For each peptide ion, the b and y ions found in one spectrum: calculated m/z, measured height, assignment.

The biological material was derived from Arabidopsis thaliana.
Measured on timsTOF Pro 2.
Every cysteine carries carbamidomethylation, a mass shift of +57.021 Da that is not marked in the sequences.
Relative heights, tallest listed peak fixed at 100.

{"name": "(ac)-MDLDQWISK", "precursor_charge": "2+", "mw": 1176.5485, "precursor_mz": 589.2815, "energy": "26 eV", "ms2": [[289.085, 100, "b2"], [347.229, 42, "y3"], [533.308, 37, "y4"], [661.367, 37, "y5"], [776.394, 48, "y6"], [831.334, 31, "b6"], [889.478, 48, "y7"], [1004.505, 59, "y8"]]}

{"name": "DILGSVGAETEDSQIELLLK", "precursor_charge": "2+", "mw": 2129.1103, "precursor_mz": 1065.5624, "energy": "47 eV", "ms2": [[342.202, 70, "b3"], [373.281, 100, "y3"], [399.224, 6, "b4"], [585.324, 73, "b6"], [642.346, 31, "b7"], [713.383, 62, "b8"], [728.492, 41, "y6"], [842.425, 70, "b9"], [1072.516, 35, "b11"], [1187.543, 47, "b12"], [1187.652, 75, "y10"], [1417.742, 52, "y12"], [1545.801, 13, "y14"]]}

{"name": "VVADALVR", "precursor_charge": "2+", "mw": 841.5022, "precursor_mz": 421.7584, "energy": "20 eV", "ms2": [[199.144, 100, "b2"], [458.309, 71, "y4"], [573.336, 84, "y5"], [644.373, 91, "y6"], [743.441, 79, "y7"]]}

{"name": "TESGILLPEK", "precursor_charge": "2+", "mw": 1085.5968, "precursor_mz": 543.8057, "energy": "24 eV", "ms2": [[318.130, 100, "b3"], [373.208, 94, "y3"], [486.292, 71, "y4"], [488.235, 77, "b5"], [599.376, 82, "y5"], [769.482, 93, "y7"], [856.514, 89, "y8"], [985.556, 69, "y9"]]}

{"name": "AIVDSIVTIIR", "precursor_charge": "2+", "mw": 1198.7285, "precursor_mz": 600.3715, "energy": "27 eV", "ms2": [[288.203, 84, "y2"], [399.224, 91, "b4"], [502.335, 100, "y4"], [599.340, 53, "b6"], [601.403, 61, "y5"], [714.487, 48, "y6"], [801.519, 86, "y7"], [916.546, 49, "y8"], [1015.615, 81, "y9"]]}

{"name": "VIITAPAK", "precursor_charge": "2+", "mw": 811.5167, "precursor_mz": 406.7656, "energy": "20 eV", "ms2": [[315.203, 12, "y3"], [386.240, 18, "y4"], [487.287, 56, "y5"], [600.372, 100, "y6"], [713.456, 14, "y7"]]}

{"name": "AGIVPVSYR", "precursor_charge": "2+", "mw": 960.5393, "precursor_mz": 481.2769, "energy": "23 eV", "ms2": [[425.214, 46, "y3"], [524.283, 42, "y4"], [621.336, 100, "y5"], [720.404, 50, "y6"], [833.488, 40, "y7"], [890.509, 54, "y8"]]}

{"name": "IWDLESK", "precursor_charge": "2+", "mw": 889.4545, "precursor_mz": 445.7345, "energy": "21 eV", "ms2": [[234.145, 13, "y2"], [300.171, 43, "b2"], [363.187, 27, "y3"], [415.198, 33, "b3"], [476.271, 43, "y4"], [591.298, 40, "y5"], [777.378, 100, "y6"]]}

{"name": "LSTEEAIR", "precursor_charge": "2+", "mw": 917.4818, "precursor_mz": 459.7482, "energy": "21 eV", "ms2": [[359.240, 44, "y3"], [431.214, 61, "b4"], [488.283, 32, "y4"], [560.256, 43, "b5"], [617.325, 68, "y5"], [718.373, 96, "y6"], [805.405, 100, "y7"]]}

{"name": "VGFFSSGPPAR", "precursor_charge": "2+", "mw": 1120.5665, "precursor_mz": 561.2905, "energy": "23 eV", "ms2": [[304.166, 33, "b3"], [451.234, 75, "b4"], [497.283, 46, "y5"], [538.266, 82, "b5"], [584.315, 15, "y6"], [625.298, 21, "b6"], [671.347, 100, "y7"], [818.416, 46, "y8"], [1022.505, 40, "y10"]]}

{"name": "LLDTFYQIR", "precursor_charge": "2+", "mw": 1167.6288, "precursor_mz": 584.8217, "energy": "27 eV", "ms2": [[288.203, 65, "y2"], [342.202, 100, "b3"], [443.250, 28, "b4"], [579.325, 52, "y4"], [590.318, 84, "b5"], [726.393, 54, "y5"], [827.441, 67, "y6"], [942.468, 64, "y7"], [1055.552, 59, "y8"]]}